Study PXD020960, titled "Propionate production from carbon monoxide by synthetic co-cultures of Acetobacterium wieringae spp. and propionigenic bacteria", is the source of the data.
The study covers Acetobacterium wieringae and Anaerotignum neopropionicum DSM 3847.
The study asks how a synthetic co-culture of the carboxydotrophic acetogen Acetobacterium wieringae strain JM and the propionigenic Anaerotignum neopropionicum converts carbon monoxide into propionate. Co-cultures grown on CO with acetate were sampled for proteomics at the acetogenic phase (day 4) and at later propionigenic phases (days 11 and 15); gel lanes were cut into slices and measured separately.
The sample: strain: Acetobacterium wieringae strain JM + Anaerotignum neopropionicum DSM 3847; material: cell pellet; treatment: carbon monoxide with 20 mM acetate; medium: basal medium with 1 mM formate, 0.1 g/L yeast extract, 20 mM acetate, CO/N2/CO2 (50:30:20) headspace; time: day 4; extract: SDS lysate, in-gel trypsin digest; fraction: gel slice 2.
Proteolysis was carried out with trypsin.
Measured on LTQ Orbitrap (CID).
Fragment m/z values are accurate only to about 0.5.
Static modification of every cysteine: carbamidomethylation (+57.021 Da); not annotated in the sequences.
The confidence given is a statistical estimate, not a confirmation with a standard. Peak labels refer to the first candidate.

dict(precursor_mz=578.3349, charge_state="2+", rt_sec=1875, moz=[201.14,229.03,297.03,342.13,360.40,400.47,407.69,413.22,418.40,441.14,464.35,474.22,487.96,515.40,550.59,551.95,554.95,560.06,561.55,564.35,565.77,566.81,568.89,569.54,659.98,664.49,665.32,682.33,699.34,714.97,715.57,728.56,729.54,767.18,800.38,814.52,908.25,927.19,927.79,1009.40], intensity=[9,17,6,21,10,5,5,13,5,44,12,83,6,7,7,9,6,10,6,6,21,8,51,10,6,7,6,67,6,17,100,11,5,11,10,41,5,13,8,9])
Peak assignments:
ion	m/z
y4	474.22
y6	715.57
y7	814.52
y7++	407.69
y8++	464.35
b2	229.03
b3	342.13
b4	441.14
b6	682.33
b8	908.25
b9	1009.40
b6-H2O	664.49
a2	201.14
a4	413.22
parent-H2O++	568.89
Best hit: DLLVQIPETK - confident
PTMs: none; Matched intensity: 69%; Backbone bonds with an ion: 6 of 9; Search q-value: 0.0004